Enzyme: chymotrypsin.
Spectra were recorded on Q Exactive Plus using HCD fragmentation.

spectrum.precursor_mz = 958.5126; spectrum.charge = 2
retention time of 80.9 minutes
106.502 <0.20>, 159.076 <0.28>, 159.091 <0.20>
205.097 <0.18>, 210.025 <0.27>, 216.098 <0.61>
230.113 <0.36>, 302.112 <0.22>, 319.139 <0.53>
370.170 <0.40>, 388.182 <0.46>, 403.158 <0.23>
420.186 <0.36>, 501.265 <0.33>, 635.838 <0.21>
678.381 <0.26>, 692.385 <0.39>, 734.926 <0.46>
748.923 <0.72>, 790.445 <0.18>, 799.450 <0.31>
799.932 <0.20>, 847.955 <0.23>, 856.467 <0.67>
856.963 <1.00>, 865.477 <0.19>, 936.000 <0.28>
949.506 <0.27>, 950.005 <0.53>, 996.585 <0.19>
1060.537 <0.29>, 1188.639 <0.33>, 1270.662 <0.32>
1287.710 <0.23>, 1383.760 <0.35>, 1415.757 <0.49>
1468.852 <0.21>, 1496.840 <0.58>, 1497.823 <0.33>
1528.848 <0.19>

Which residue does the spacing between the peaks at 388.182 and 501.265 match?
Measured gap 113.083 versus residue mass 113.084: a match to leucine or isoleucine (L/I).

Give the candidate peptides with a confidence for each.
  SATQIQVKREELITNW (99%)

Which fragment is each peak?
b2 = 159.076, imm(W) = 159.091, y1 = 205.097, internal TN = 216.098, internal TQ = 230.113, y2-NH3 = 302.112, y2 = 319.139, b4-H2O = 370.170, b4 = 388.182, y3-NH3 = 403.158, y3 = 420.186, b5 = 501.265, b11++ = 635.838, b12++ = 692.385, b13++ = 748.923, b14-H2O++ = 790.445, b14++ = 799.450, b15-NH3++ = 847.955, b15++ = 856.467, b15++ isotope = 856.963, parent-H2O++ = 949.506, parent-NH3++ = 950.005, y8 = 1060.537, y9 = 1188.639, b11 = 1270.662, y10 = 1287.710, b12 = 1383.760, y11 = 1415.757, a13 = 1468.852, b13 = 1496.840, y12 = 1528.848